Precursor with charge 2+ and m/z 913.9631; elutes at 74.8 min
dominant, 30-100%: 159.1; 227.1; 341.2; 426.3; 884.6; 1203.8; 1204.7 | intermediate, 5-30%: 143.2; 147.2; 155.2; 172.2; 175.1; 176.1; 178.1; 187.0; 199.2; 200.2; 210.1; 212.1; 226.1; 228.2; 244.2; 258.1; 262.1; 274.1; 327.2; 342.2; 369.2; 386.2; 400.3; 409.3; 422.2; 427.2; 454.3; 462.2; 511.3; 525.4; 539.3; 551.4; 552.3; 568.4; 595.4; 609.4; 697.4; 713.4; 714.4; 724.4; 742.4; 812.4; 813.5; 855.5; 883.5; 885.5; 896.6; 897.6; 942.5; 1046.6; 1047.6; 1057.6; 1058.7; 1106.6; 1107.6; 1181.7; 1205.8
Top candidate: AVPENLPPLTADFAEDK
Assignment confidence: 90%
Alternative assignments: n/a
Chemical formula: C82H127N19O28
Mass error: +1.0 ppm
Order not fixed by the main ion series: A1-N5, P8-L9, T10-A11, A14-E15
Annotation: 143.2 a2, 147.2 y1, 244.2 y2-H2O, 262.1 y2, 369.2 a4, 462.2 y4, 511.3 b5, 609.4 y5, 724.4 y6, 896.6 y8, 1106.6 y10, 1203.8 y11, 1204.7 y11 M+1

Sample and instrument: Proteolysis was carried out with trypsin. The method of fragmentation was HCD. The fragment scans are low resolution (about ±0.5 m/z).